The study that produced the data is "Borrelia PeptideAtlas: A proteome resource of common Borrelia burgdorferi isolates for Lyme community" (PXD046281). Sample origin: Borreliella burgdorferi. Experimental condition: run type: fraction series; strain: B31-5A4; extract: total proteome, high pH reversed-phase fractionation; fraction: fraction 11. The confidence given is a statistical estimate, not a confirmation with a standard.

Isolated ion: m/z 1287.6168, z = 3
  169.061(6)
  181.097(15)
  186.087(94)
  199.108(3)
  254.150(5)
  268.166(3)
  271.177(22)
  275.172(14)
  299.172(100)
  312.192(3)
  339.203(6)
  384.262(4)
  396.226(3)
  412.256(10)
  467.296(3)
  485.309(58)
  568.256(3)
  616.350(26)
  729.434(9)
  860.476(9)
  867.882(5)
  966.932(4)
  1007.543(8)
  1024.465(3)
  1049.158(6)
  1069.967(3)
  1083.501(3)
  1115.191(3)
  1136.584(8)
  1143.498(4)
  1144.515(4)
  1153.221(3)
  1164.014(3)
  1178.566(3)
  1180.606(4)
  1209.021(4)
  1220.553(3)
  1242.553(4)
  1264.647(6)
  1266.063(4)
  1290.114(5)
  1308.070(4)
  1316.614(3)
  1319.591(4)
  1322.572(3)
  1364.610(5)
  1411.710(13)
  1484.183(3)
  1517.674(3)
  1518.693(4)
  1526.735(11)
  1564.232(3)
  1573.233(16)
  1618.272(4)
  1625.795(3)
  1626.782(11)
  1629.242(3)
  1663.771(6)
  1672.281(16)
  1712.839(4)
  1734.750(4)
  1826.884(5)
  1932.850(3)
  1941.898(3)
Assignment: unassigned
Measured neutral mass: 3859.829 Da